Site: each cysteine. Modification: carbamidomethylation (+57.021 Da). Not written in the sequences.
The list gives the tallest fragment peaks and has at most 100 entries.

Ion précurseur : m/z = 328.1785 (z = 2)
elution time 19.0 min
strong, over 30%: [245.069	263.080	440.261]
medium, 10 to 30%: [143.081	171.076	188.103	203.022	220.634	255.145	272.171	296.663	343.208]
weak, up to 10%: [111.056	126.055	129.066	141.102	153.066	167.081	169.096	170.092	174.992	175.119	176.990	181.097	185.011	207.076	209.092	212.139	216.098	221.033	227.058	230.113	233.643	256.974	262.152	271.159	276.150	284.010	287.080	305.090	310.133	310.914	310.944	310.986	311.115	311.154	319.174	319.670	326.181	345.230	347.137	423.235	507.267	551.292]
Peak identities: 141.102 internal PA-CO; 169.096 internal PA; 175.119 y(1); 188.103 a(2); 216.098 b(2); 220.634 y(4)^2+; 255.145 y(2)-NH3; 262.152 y(5)-H2O^2+; 271.159 y(5)^2+; 272.171 y(2); 319.174 prec-H2O^2+; 326.181 y(3)-NH3; 343.208 y(3); 423.235 y(4)-NH3; 440.261 y(4)
Candidate: NTPAPR
Confidence in the match: confident
Modified residues: none
Molecular formula: C27H46N10O9
Precursor mass error: -3.8 ppm
Protein match: Sulfotransferase 1A2 (SULT1A2, P50226)
Residues: 98-103
Neutral mass: 654.342 Da

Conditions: Sampled organism(s): Homo sapiens. The sample was digested using trypsin. Which fragmentation method? HCD.